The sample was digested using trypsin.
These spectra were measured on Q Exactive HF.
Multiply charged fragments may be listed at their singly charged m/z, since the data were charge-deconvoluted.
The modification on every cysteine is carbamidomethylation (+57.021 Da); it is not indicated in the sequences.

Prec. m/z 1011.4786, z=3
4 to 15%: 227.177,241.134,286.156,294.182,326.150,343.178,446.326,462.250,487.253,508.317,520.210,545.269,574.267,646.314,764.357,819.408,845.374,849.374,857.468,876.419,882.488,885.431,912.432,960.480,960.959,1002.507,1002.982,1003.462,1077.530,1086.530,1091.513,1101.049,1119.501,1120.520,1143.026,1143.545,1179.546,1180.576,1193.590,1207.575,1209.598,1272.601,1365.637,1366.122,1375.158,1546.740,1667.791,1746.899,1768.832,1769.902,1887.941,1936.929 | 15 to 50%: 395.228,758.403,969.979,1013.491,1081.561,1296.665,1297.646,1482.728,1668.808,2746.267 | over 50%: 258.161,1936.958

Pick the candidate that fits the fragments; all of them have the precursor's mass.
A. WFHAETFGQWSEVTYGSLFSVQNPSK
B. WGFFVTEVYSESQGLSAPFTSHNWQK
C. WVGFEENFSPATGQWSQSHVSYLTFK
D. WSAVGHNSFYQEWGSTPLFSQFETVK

Choice C, WVGFEENFSPATGQWSQSHVSYLTFK. b and y ions matched in the spectrum: 0 for A, 0 for B, 15 for C and 1 for D.

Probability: 0.99
Peak assignments:
m/z 1936.96: y17
m/z 258.16: a2
m/z 758.40: y6
m/z 1296.67: y11
m/z 1482.73: y12
m/z 395.23: y3
m/z 1081.56: y9
m/z 343.18: b3
m/z 294.18: y2
m/z 960.48: y17-NH3++
m/z 1365.64: b12
m/z 1667.79: y14
m/z 1207.58: y21++
m/z 286.16: b2
m/z 1768.83: y15
m/z 508.32: y4
m/z 1077.53: y19-NH3++
m/z 857.47: y7
m/z 876.42: y15-NH3++